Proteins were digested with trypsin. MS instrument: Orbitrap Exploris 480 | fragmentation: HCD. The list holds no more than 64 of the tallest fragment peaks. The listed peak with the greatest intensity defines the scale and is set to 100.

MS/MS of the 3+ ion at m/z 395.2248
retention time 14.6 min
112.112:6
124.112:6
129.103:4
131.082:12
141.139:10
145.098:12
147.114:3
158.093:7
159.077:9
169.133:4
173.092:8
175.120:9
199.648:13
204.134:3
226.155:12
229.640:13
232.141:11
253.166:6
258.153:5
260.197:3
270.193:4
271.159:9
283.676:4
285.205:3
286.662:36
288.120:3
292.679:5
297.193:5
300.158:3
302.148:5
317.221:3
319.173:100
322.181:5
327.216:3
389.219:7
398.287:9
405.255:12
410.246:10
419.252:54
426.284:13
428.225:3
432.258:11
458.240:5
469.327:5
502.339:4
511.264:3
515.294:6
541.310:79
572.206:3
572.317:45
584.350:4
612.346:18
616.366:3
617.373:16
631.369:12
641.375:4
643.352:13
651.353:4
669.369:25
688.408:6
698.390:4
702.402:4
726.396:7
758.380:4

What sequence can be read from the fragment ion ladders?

The precursor sits at m/z 395.2248 with charge 3+, so the neutral mass is 1182.653 Da.

y ladder from the C-terminus, baseline water + proton = 19.018:
y1 175.120: +156.102 = R
y2 232.141: +57.021 = G
y3 319.173: +87.032 = S
y4 432.258: +113.085 = L/I
y5 515.294: +83.036 = T(-18.01)
y6 572.317: +57.023 = G
y7 643.352: +71.035 = A
y8 758.380: +115.028 = D
What remains between the final y ion and the whole peptide (MH+)? 425.28 = a stretch of undetermined residues

The b series goes from the N-terminus, and its starting value is a proton (1.007):
b2 270.193: +269.186 = maybe L/I + R; order not shown
b3 327.216: +57.023 = G
b4 426.284: +99.068 = V
b5 541.310: +115.026 = D
b6 612.346: +71.036 = A
b7 669.369: +57.023 = G

Partial sequence: <269.186>GVDAGT(-18.01)LSGR. Any L could be I.

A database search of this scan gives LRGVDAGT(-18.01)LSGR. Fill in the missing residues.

The gap of 269.186 is LR, calculated 269.185.
Calculated mass 1182.647 Da; observed 1182.653 Da.

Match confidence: 90%
Identified fragments:
ion	m/z
y1-NH3	158.093
y1	175.120
y2	232.141
b2-NH3	253.166
y5++	258.153
b2	270.193
b5++	271.159
y6++	286.662
y3-NH3	302.148
y3	319.173
y7++	322.181
b3	327.216
p-H2O+++	389.219
a4	398.287
b4	426.284
RGVD internal	428.225
y4	432.258
y5	515.294
b5	541.310
y6	572.317
a6	584.350
b6	612.346
a7	641.375
y7	643.352
b7-H2O	651.353
b7	669.369
y8	758.380